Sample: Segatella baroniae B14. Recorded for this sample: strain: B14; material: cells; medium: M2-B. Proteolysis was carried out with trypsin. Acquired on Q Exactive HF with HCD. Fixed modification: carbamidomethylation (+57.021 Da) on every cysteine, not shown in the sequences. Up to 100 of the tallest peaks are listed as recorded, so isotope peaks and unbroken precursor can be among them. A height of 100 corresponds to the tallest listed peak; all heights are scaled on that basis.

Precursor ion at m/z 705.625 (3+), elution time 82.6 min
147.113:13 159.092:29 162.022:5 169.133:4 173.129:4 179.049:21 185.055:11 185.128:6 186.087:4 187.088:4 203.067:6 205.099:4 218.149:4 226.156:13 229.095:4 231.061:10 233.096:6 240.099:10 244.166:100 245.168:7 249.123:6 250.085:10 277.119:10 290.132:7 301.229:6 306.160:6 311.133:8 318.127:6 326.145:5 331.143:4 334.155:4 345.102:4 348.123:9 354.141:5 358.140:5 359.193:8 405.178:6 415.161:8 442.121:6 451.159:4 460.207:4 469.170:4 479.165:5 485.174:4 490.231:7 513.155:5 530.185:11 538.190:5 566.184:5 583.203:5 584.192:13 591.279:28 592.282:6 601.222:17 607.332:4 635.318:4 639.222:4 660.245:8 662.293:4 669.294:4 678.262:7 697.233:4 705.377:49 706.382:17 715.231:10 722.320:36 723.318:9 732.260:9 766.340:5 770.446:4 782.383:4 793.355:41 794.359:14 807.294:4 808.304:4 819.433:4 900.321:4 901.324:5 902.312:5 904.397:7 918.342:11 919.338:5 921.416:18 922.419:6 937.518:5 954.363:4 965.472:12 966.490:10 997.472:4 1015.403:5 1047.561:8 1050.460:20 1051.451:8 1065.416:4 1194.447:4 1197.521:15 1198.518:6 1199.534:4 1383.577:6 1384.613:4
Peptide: DDGGNAAMWFEQAMTMDPK, 0.99
Modified residues: none; Monoisotopic mass: 2113.8543 Da; Intensity explained: 63%; Bond coverage: 15 of 18; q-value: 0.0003; Protein match: TPR domain protein (PBR_1107, D8E017); Precursor neutral mass: 2113.853 Da
Fragment ions: y1 147.113 | imm W 159.092 | int. NA 186.087 | a2 203.067 | int. MT-CO 205.099 | y2-H2O 226.156 | b2 231.061 | int. MT 233.096 | y2 244.166 | y2 iso1 245.168 | int. FE-CO 249.123 | int. FE 277.119 | int. MW-CO 290.132 | int. WF-CO 306.160 | int. MW 318.127 | int. QAM 331.143 | int. WF 334.155 | b4 345.102 | int. TMD 348.123 | y3 359.193 | int. FEQ 405.178 | b5-NH3 442.121 | int. MTMD 479.165 | y4 490.231 | b6-NH3 513.155 | b6 530.185 | b7-H2O 583.203 | b7-NH3 584.192 | y5 591.279 | y5 iso1 592.282 | b7 601.222 | b8-NH3 715.231 | y6 722.320 | y6 iso1 723.318 | b8 732.260 | y7 793.355 | y7 iso1 794.359 | b9-H2O 900.321 | b9-NH3 901.324 | y8-NH3 904.397 | b9 918.342 | b9 iso1 919.338 | y8 921.416 | y8 iso1 922.419 | y9 1050.460 | b10 1065.416 | b11 1194.447 | y10 1197.521 | y10 iso1 1198.518